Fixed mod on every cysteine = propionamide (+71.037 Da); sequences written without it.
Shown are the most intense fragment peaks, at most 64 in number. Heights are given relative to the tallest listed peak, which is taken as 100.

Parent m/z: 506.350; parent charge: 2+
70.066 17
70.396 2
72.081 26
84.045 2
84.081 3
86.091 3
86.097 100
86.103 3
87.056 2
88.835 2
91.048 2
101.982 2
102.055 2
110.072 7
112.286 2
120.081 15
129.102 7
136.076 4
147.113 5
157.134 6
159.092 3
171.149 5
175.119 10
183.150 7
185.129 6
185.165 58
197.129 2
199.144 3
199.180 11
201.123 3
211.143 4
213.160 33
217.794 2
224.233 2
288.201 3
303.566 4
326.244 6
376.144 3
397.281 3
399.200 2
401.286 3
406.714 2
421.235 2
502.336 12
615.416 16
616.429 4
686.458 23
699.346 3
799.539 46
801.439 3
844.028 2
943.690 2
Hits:
* VILALTLLR (confident, 99%)
Modified residues: none
Calculated mass: 1010.6852 Da
Share of listed intensity explained: 70%
Backbone bonds with an ion: 7 of 8
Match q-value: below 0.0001
Protein match: Phylloquinone omega-hydroxylase CYP4F2-like (LOC507615, A0AAA9S7M4)
Protein positions: 520-528
Protein's organism: Bos taurus
Fragment matches: 72.08 [immonium V] | 86.10 [immonium L/I] | 157.13 [internal-LA-28] | 175.12 [y1] | 185.13 [internal-LA] | 185.17 [a2] | 213.16 [b2] | 288.20 [y2] | 326.24 [b3] | 397.28 [b4] | 401.29 [y3] | 502.34 [y4] | 615.42 [y5] | 686.46 [y6] | 799.54 [y7]

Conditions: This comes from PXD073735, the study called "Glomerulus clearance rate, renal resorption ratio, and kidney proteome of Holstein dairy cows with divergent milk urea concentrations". The biological material was derived from Bos taurus. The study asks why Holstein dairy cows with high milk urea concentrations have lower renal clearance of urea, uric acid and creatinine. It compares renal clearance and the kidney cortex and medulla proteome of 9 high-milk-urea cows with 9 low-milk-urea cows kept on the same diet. Sample details: strain: German Holstein; material: kidney cortex and medulla; medium: total mixed ration, 15% crude protein. Digest: trypsin. Analysis was carried out on Q Exactive HF.